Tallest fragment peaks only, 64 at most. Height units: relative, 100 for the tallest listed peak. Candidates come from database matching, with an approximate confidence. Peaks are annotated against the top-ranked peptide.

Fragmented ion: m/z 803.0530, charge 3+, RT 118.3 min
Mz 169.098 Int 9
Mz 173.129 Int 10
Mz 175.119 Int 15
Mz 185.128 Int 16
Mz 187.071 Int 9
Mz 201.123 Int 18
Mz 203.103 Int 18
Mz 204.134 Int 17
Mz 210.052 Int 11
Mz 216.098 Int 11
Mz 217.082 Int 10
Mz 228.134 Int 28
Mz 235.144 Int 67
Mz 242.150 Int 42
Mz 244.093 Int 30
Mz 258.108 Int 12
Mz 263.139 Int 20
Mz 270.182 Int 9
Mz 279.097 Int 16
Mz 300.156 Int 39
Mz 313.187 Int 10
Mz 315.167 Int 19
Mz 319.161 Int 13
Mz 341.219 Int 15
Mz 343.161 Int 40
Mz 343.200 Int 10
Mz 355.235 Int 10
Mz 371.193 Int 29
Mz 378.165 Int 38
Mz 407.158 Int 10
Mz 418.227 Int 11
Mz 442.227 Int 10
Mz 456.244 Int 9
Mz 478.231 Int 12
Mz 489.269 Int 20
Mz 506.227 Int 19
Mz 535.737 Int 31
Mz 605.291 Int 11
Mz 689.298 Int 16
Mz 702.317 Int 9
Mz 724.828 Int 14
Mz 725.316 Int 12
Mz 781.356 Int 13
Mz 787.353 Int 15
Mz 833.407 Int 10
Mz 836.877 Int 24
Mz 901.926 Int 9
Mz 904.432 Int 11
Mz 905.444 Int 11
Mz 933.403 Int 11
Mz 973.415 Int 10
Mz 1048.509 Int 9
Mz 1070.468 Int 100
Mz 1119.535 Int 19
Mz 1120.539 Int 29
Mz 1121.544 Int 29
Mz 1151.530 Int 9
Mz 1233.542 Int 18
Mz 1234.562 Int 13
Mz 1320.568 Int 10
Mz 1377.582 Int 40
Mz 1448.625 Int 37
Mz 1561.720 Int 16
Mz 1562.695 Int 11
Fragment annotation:
787.35	y6
973.42	y8 +GE
1070.47	y9 +P
535.74	y9++
1233.54	y10 +Y
1320.57	y11 +S
1377.58	y12 +G
689.30	y12++
1448.63	y13 +A
1561.72	y14 +L
781.36	y14++
901.93	y16++ +IQ
263.14	b2 +VY
378.17	b3 +D
506.23	b5 +AG
605.29	b6 +V
836.88	y15-NH3++
235.14	a2
478.23	a5
185.13	int(LA)
187.07	int(DA)
216.10	int(AGS)
217.08	int(ES)
228.13	int(AGV)
242.15	int(IQ)
244.09	int(DAG)
270.18	int(GVI)
279.10	int(YD)
313.19	int(QLA)
341.22	int(VIQ)
343.16	int(DAGV)
355.24	int(IQL)
407.16	int(YDAG)
Hits:
1) VYDAGVIQLAGSYPGESRDC(cam)IH, probability 0.99
Modifications: carbamidomethylation on C20 | Calculated monoisotopic mass: 2406.1274 Da | Cleavages seen: 12 of 21 | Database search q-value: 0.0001 | Species: Caenorhabditis elegans | Neutral mass: 2406.137 Da

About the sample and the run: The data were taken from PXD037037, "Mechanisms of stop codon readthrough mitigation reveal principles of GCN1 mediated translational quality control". Species listed for the study: Caenorhabditis elegans and Homo sapiens. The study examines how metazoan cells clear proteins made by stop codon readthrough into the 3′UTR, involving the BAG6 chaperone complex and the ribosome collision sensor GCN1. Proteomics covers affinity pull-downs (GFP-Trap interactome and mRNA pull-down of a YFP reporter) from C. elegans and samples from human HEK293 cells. Digestion: trypsin. Precursors were fragmented using HCD; instrument: Q Exactive HF.